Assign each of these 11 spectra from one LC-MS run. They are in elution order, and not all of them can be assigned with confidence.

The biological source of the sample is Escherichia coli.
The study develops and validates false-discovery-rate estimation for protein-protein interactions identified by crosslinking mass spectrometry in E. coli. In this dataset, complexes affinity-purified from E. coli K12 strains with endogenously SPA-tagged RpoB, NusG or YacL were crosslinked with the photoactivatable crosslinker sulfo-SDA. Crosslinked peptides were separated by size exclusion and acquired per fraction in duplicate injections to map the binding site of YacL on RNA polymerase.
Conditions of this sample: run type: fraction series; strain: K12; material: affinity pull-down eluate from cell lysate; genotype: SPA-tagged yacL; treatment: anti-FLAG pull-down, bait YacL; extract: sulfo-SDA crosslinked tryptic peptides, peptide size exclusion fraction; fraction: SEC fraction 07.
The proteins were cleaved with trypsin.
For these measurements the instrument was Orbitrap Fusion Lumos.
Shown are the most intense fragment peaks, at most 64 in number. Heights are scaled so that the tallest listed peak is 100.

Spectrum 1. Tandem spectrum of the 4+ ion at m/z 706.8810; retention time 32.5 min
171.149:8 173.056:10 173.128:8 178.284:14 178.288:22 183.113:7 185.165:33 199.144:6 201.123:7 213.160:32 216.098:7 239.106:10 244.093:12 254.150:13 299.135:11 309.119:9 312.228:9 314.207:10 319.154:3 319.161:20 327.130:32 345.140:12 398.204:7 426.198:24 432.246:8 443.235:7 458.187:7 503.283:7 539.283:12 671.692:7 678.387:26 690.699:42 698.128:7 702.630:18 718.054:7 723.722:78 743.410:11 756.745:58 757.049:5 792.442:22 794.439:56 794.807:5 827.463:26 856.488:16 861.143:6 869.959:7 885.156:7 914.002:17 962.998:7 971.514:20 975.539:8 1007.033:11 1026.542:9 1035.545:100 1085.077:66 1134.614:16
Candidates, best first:
1) GDATVLVVGADDKVETRPIVASQAIGDK, very high
Precursor error: -1.0 ppm; Share of listed intensity explained: 84%; Bonds covered: 16 of 27; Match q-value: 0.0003; Taxon: Escherichia coli
Assignments: 1035.55 y20²⁺, 723.72 y21³⁺, 1085.08 y21²⁺, 756.75 y22³⁺, 794.44 y23³⁺, 690.70 y20³⁺, 185.17 internal VL-CO, 213.16 internal VL, 327.13 b4-H2O, 678.39 y13²⁺, 827.46 y24³⁺, 426.20 b5-H2O, 792.44 y15²⁺, 319.16 y3, 971.51 y18²⁺, 702.63 precursor-NH3⁴⁺, 914.00 y17²⁺, 1134.61 y22²⁺, 856.49 y16²⁺, 345.14 b4, 539.28 b6-H2O, 244.09 b3, 1007.03 y19²⁺, 173.06 b2, 314.21 internal TVL, 1026.54 y20-H2O²⁺, 312.23 internal VLV, 171.15 internal VV-CO, 432.25 y4, 173.13 internal TV-CO, 216.10 a3, 503.28 y5, 201.12 internal TV, 671.69 y19³⁺, 183.11 internal TV-H2O, 963.00 y18-NH3²⁺, 199.14 internal VV, 861.14 y25³⁺

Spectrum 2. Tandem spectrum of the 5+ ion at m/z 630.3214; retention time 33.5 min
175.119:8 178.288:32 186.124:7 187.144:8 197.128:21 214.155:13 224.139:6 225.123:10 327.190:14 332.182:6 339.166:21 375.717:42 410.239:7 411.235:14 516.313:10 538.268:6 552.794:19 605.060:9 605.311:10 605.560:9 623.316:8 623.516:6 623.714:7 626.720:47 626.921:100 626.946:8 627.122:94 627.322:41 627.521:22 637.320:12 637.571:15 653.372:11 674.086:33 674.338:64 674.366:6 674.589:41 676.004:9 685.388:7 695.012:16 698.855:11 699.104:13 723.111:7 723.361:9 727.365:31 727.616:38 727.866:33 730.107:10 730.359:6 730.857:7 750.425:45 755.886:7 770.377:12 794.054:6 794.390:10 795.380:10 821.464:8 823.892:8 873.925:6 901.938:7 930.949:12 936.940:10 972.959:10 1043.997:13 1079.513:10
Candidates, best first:
1) QLNVFEGERVERGDVISDGPEAPHDILR, low
Assignments: 626.92 precursor-NH3⁵⁺, 627.12 precursor-NH3⁵⁺ 13C, 626.72 precursor-H2O⁵⁺, 750.43 y6, 375.72 y6²⁺, 627.32 precursor-NH3⁵⁺ 13C2, 627.52 precursor-NH3⁵⁺ 13C3, 339.17 b3-NH3, 552.79 y10²⁺, 327.19 y5²⁺, 411.24 y7²⁺, 214.16 a2, 770.38 b7-H2O, 653.37 y5, 516.31 y4, 225.12 b2-NH3, 821.46 y7, 175.12 y1, 224.14 b2-H2O

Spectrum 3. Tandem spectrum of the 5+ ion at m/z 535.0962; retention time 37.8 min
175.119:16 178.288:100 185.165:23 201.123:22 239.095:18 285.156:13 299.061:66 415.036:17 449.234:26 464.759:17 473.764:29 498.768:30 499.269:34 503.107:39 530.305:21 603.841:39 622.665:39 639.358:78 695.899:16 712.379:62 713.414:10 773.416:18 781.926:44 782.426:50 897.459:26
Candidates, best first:
1) QLRTNVPHIFAIGDIVGQPM[Oxidation]LAHK, high
Precursor error: +0.7 ppm; Share of listed intensity explained: 59%; Bonds covered: 9 of 23; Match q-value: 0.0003; Taxon: Escherichia coli
Assignments: 639.36 b11²⁺, 712.38 y6, 782.43 b14²⁺ 13C, 781.93 b14²⁺, 603.84 b10²⁺, 499.27 y9²⁺ 13C, 498.77 y9²⁺, 473.76 b8²⁺, 897.46 y8, 449.23 y8²⁺, 530.31 b9²⁺, 773.42 b14-NH3²⁺, 464.76 b8-H2O²⁺, 695.90 b12²⁺, 285.16 internal VGQ

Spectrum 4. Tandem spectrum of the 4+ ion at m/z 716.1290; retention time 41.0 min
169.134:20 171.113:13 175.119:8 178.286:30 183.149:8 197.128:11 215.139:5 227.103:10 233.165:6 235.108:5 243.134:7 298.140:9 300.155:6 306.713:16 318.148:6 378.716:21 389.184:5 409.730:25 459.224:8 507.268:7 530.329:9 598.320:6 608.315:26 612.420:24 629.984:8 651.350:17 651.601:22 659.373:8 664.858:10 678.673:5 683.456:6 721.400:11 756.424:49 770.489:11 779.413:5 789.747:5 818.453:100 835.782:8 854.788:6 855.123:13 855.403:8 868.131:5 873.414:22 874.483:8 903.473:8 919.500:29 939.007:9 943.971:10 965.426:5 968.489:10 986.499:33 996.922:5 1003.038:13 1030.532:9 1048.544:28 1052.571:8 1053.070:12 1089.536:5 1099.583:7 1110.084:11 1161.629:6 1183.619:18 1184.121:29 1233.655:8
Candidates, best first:
1) LGEPVFDVQEC[Carbamidomethyl]QIRGVTYSAPLRVK, high
Precursor error: -1.3 ppm; Share of listed intensity explained: 23%; Bonds covered: 11 of 24; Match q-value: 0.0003; Taxon: Escherichia coli
Assignments: 1184.12 y20²⁺ 13C, 612.42 y5, 1183.62 y20²⁺, 306.71 y5²⁺, 1003.04 y17²⁺, 855.12 y22³⁺ 13C, 171.11 b2, 1053.07 y18²⁺ 13C, 1110.08 y19²⁺, 770.49 y7, 939.01 y16²⁺, 874.48 y15²⁺, 1052.57 y18²⁺, 300.16 b3, 683.46 y6, 854.79 y22³⁺

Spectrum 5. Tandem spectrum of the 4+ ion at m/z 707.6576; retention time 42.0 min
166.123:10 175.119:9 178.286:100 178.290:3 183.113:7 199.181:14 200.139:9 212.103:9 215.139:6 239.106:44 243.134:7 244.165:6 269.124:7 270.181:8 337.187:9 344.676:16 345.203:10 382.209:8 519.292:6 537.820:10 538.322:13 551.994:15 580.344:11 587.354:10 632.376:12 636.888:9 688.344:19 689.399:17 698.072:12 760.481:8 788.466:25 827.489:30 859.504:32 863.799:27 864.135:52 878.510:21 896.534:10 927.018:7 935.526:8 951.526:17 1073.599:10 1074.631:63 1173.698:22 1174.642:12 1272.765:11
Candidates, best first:
1) KYINIGVAVDTPNGLVVPVFKDVNKK, high
Precursor error: +0.2 ppm; Share of listed intensity explained: 50%; Bonds covered: 12 of 25; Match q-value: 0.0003; Taxon: Escherichia coli
Assignments: 1074.63 y9, 859.50 b8, 827.49 y15²⁺, 788.47 b7, 1173.70 y10, 878.51 y7, 689.40 b6, 551.99 y15³⁺, 538.32 y9²⁺ 13C, 632.38 b5, 1174.64 b11, 1272.77 y11, 580.34 internal PNGLVV, 587.35 y10²⁺, 1073.60 b10, 537.82 y9²⁺, 345.20 b6²⁺, 212.10 internal PN, 636.89 y11²⁺, 270.18 internal IGV, 935.53 y17²⁺, 382.21 internal PNGL, 927.02 y17-NH3²⁺, 269.12 internal PNG, 519.29 b4

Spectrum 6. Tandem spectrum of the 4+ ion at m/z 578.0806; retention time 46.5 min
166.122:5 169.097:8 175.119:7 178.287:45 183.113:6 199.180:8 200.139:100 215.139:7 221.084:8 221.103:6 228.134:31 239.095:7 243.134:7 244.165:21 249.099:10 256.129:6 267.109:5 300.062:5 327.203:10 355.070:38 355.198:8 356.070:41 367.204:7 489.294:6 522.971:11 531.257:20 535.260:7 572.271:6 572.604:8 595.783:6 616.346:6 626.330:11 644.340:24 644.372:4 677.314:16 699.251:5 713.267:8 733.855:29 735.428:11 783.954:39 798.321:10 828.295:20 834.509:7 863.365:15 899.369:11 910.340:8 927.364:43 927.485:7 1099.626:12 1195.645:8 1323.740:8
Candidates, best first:
1) FGASPAIVPSAVIHQLSVYKPK, high
Precursor error: -0.5 ppm; Share of listed intensity explained: 24%; Bonds covered: 8 of 21; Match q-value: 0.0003; Taxon: Escherichia coli
Assignments: 783.95 y14²⁺, 644.34 b7, 244.17 y2, 531.26 b6, 1099.63 y9, 735.43 y13²⁺, 626.33 b7-H2O, 522.97 y14³⁺, 355.20 internal VPSA, 834.51 y7, 927.49 b10, 256.13 internal ASP, 616.35 a7

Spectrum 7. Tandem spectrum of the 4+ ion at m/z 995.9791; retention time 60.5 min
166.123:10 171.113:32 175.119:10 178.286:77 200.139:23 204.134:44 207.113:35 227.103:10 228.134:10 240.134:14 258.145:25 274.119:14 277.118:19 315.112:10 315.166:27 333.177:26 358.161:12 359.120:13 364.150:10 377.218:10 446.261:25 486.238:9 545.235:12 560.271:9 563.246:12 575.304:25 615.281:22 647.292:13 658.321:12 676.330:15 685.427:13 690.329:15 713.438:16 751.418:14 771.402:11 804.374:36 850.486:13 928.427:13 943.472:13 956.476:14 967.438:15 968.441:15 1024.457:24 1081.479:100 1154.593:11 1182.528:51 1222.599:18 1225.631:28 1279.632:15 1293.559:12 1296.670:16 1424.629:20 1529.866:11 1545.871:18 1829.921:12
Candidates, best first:
1) IGSFEAALLAYVDRDHAPLM[Oxidation]QEINQTGGYNDEIEGK, high
Precursor error: -0.6 ppm; Share of listed intensity explained: 62%; Bonds covered: 16 of 35; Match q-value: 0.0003; Taxon: Escherichia coli
Assignments: 1081.48 y10, 1182.53 y11, 204.13 y2, 804.37 y7, 171.11 b2, 315.17 y3-H2O, 333.18 y3, 258.15 b3, 446.26 y4, 575.30 y5, 1024.46 y9, 200.14 internal IN-CO, 615.28 internal PLM[Oxidation]QE, 1424.63 y13, 277.12 internal FE, 1222.60 b22²⁺, 690.33 y6, 968.44 y8 13C, 676.33 b7, 967.44 y8, 240.13 b3-H2O, 359.12 internal NDE, 1829.92 b17, 658.32 b7-H2O, 1293.56 y12-NH3, 358.16 internal DEI, 771.40 b8-H2O, 364.15 internal SFE, 228.13 internal IN, 486.24 internal PLM[Oxidation]Q

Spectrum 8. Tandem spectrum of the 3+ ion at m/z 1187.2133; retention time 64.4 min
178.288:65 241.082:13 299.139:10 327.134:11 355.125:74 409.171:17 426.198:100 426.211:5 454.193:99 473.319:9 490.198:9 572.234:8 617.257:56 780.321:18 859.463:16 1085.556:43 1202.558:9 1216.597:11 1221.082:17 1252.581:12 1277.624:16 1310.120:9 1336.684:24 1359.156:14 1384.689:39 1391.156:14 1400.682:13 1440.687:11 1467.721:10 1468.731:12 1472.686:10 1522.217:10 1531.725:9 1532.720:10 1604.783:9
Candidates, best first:
1) [Gln->pyro-Glu]-QENVYYYITTLNENYHM[Oxidation]PAMPEGAEEGIRK, high
Precursor error: +3.1 ppm; Share of listed intensity explained: 69%; Bonds covered: 12 of 29; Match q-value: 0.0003; Taxon: Escherichia coli
Assignments: 426.20 a4, 454.19 b4, 355.13 b3, 617.26 b5, 1085.56 y10, 1384.69 y13, 780.32 b6, 859.46 y8, 241.08 b2, 1252.58 y22²⁺, 1468.73 y14-CH4SO 13C, 327.13 a3, 1216.60 y11, 1467.72 y14-CH4SO, 1532.72 y14 13C, 1604.78 y15-CH4SO, 1531.73 y14, 473.32 y4, 490.20 internal YYY

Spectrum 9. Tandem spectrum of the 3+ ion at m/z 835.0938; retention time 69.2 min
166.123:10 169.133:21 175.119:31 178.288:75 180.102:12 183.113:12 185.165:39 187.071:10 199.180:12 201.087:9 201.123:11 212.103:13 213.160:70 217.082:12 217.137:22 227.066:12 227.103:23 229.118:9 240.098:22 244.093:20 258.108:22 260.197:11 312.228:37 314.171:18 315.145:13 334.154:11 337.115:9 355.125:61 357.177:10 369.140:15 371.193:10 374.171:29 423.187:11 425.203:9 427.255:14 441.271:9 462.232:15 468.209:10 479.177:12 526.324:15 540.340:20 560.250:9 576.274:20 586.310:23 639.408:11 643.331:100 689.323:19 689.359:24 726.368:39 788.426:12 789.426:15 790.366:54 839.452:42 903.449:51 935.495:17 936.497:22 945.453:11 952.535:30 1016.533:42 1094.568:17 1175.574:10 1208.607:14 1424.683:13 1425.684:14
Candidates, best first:
1) VLVVDIGGGTTDC[Carbamidomethyl]SLLLM[Oxidation]GPQWR, high
Precursor error: -0.6 ppm; Share of listed intensity explained: 43%; Bonds covered: 10 of 22; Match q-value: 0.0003; Taxon: Escherichia coli
Assignments: 643.33 y5, 213.16 b2, 790.37 y6, 903.45 y7, 839.45 y7-CH4SO, 1016.53 y8, 185.17 a2, 726.37 y6-CH4SO, 312.23 b3, 175.12 y1, 952.54 y8-CH4SO, 586.31 y4, 314.17 internal VVD, 526.32 b5, 427.26 internal LVVD, 639.41 b6

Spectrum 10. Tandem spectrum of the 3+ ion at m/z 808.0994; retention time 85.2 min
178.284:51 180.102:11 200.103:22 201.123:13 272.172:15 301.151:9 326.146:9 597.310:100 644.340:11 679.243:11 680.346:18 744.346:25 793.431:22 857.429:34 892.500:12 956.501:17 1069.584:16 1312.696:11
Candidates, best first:
1) GAALTTFISLAGSYLVLM[Oxidation]PNNPR, high
Precursor error: +1.5 ppm; Share of listed intensity explained: 80%; Bonds covered: 7 of 22; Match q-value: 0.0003; Taxon: Escherichia coli
Assignments: 597.31 y5, 857.43 y7, 744.35 y6, 200.10 b3, 793.43 y7-CH4SO, 680.35 y12-NH3²⁺, 956.50 y8, 1069.58 y9, 272.17 y2, 201.12 internal IS, 892.50 y8-CH4SO, 644.34 b7-H2O, 1312.70 y12-CH4SO, 326.15 internal PNN

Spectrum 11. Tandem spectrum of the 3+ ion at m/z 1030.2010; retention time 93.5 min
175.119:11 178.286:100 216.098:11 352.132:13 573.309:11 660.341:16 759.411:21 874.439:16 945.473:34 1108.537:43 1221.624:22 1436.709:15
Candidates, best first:
1) GYMVGPNGPVNLQIIVSQLYADVSQGNVR, high
Precursor error: +0.0 ppm; Share of listed intensity explained: 68%; Bonds covered: 10 of 28; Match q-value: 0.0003; Taxon: Escherichia coli
Assignments: 1108.54 y10, 945.47 y9, 1221.62 y11, 759.41 y7, 660.34 y6, 874.44 y8, 1436.71 y13, 352.13 b3, 175.12 y1, 216.10 internal SQ, 573.31 y5